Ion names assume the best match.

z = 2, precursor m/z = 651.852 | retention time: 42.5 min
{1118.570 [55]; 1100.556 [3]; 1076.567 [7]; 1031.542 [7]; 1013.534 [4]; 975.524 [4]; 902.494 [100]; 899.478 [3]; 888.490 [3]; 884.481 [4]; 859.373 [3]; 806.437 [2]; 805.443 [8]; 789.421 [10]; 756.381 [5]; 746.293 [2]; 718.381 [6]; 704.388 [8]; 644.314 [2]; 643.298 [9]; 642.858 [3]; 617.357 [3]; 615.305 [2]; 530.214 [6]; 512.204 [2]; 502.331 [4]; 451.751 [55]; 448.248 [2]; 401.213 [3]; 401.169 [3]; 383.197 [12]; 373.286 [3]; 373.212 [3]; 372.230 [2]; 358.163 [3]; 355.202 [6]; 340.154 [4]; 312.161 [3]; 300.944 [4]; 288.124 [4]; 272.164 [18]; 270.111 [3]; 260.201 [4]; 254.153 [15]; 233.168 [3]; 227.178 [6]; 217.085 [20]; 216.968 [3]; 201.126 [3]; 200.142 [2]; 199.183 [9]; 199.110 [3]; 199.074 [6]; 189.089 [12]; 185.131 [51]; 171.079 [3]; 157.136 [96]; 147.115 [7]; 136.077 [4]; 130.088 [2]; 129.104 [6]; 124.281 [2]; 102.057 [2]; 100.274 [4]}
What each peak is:
- y1, 147.115
- y2, 260.201
- y3, 373.286
- y4, 502.331
- y5, 617.357
- y6, 704.388
- y7, 805.443
- y8, 902.494
- y8 2+, 451.751
- y9, 1031.542
- y10, 1118.570
- b2, 185.131
- b3, 272.164
- b4, 401.213
- y1-H2O, 129.104
- y1-NH3, 130.088
- y8-H2O, 884.481
- y9-H2O, 1013.534
- y10-H2O, 1100.556
- b3-H2O, 254.153
- b4-H2O, 383.197
- a2, 157.136
- a4, 373.212
- int. TS-H2O, 171.079
- int. TS, 189.089
- int. SE-H2O, 199.074
- int. PT, 199.110
- int. IS, 201.126
- int. SE, 217.085
- int. DEI-H2O, 340.154
- int. DEI, 358.163
- int. PTSD, 401.169
- int. PTSDE, 530.214
- int. PTSDEI, 643.298
- Imm-E, 102.057
Best match: AISEPTSDEILK
Probability correct: 0.99
Runners-up: nothing close
Modifications: none | Calculated monoisotopic mass: 1301.6715 Da | Matched intensity: 83% | Protein: PadR family transcriptional regulator (KII88_00255, A0AB35FW89) | Observed mass: 1301.689 Da
Looks chimeric with: LLTSVAGNVSVDK/2 at m/z 651.88, with b2 227.178, y4 448.248, y7 718.381, y8 789.421, y9 888.490, y10 975.524, y11 1076.567

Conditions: Sample details: material: bacterial cells; medium: meat simulation medium; time: exponential growth phase. Protein digestion was performed with trypsin. The peptide ions were fragmented by HCD; the mass spectrometer was Q Exactive HF-X.